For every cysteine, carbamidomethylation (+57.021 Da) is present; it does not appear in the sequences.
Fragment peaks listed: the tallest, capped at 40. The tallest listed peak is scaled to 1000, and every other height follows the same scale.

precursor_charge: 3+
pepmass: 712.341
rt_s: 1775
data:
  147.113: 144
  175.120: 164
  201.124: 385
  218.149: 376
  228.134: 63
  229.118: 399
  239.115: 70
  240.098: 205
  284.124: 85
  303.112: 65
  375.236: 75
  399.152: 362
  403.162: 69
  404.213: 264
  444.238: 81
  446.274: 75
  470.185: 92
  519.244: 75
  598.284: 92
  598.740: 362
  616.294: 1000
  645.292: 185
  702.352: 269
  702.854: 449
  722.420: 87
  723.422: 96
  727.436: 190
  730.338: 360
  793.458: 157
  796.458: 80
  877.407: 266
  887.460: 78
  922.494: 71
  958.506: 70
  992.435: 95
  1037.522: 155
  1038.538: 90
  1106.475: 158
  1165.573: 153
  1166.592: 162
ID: VELKGTVCAANDFNPDADAK
Est. probability: 0.99
Mods: only the fixed ones | Theoretical neutral mass: 2134.0001 Da | Neutral mass: 2134.001 Da
Labelled peaks: 147.113 -> y1, 201.124 -> a2, 218.149 -> y2, 229.118 -> b2, 284.124 -> internal PDA, 303.112 -> internal CAA, 399.152 -> internal PDAD, 404.213 -> y4, 444.238 -> b8++, 470.185 -> internal PDADA, 519.244 -> y5, 598.284 -> y6-H2O, 616.294 -> y6, 727.436 -> b7, 730.338 -> y7, 877.407 -> y8, 887.460 -> b8, 958.506 -> b9, 992.435 -> y9, 1106.475 -> y10

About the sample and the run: The sample analysed here came from Mus musculus. Experimental condition: strain: GAN-KP gastric cancer cells; material: extracellular vesicles from conditioned medium. Digest: trypsin. Tandem mass spectra were obtained on Q Exactive.